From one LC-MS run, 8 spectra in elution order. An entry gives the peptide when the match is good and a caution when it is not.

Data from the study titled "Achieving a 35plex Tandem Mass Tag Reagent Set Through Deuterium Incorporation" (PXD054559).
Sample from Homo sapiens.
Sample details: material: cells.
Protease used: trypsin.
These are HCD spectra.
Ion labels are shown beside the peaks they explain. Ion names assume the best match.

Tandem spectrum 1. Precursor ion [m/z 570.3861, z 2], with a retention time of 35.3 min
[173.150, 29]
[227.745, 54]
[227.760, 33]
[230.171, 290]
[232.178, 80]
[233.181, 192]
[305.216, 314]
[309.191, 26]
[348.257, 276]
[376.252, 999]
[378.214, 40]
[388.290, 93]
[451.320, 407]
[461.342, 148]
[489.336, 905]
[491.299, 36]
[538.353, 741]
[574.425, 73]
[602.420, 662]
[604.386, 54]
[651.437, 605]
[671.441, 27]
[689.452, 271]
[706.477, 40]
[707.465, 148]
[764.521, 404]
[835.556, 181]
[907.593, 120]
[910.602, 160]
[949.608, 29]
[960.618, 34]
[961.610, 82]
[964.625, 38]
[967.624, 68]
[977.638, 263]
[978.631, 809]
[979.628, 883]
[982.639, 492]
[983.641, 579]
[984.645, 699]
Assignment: unassigned

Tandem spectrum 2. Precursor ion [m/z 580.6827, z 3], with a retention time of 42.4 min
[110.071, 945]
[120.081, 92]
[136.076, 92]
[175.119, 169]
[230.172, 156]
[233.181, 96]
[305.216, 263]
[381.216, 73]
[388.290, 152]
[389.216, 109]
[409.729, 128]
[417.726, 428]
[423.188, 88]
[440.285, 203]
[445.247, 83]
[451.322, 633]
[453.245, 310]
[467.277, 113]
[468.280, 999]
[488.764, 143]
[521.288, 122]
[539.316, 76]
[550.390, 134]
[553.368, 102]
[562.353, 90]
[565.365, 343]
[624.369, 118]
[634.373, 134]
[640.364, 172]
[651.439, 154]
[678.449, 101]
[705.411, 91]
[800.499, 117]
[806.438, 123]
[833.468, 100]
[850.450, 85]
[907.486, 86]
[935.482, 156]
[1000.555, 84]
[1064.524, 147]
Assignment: unassigned

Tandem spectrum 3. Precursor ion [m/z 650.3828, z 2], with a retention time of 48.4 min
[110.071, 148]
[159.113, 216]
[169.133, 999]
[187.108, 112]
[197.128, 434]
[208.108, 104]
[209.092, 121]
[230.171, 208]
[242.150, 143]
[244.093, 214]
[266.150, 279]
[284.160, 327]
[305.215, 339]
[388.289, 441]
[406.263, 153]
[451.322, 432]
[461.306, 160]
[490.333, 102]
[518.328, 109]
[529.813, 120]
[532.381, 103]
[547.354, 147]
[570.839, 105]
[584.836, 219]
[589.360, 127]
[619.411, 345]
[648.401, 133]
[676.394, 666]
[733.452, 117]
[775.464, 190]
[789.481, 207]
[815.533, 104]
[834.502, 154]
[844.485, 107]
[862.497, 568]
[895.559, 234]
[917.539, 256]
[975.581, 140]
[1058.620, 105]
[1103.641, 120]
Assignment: no reliable match

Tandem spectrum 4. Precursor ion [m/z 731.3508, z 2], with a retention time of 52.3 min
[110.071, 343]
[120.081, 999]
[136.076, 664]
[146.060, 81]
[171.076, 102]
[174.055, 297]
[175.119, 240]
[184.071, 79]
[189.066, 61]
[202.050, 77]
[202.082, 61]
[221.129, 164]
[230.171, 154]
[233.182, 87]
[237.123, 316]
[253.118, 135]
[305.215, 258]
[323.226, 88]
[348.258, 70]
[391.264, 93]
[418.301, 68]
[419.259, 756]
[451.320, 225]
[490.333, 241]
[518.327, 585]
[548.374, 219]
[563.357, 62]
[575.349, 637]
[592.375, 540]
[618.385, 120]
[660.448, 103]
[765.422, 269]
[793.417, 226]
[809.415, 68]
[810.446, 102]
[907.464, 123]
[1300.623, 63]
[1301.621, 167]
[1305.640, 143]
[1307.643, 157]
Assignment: no confident match

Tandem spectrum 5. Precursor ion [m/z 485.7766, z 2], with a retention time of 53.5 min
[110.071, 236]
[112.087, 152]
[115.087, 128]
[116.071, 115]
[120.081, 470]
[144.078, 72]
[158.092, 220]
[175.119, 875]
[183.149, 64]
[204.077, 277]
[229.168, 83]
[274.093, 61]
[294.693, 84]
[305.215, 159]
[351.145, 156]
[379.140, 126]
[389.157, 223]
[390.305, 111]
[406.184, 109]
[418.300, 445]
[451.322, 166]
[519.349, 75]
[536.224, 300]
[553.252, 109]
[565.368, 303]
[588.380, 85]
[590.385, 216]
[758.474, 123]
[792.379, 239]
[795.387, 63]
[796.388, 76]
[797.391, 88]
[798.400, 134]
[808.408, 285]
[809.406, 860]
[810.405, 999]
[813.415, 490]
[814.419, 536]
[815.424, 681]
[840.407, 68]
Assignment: no peptide assigned

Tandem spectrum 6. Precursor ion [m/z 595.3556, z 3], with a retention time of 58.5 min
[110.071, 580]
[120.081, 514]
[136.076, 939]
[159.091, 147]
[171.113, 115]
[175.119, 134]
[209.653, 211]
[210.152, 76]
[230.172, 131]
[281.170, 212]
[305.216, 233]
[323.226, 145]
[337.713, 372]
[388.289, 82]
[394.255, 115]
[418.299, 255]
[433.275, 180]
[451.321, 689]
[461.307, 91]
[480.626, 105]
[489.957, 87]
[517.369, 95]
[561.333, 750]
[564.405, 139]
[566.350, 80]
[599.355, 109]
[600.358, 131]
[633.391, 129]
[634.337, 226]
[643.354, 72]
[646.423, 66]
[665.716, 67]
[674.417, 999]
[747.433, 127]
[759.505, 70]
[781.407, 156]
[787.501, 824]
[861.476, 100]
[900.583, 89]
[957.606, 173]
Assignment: unassigned

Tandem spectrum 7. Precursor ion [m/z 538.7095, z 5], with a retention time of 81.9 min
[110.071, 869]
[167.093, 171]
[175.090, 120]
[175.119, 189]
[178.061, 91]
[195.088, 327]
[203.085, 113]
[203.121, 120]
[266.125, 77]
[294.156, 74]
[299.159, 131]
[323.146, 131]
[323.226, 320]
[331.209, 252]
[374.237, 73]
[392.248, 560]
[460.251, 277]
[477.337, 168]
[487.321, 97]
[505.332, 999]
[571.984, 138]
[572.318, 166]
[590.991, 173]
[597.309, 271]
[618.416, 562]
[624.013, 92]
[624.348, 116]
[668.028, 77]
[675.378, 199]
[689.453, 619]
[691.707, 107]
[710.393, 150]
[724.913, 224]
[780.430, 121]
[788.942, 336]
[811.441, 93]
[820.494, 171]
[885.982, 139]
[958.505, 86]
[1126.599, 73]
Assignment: no confident match

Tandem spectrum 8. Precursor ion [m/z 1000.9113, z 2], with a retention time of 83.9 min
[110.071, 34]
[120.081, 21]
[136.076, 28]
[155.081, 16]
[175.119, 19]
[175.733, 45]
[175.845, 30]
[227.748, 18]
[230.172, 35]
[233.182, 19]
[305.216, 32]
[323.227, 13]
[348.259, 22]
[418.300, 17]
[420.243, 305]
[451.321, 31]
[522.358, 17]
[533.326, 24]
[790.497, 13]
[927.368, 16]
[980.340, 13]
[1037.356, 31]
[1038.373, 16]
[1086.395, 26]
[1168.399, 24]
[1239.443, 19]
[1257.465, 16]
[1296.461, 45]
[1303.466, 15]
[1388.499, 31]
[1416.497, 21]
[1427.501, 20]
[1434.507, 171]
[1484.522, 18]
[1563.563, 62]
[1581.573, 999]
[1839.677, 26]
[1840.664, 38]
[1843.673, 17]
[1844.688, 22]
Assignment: unknown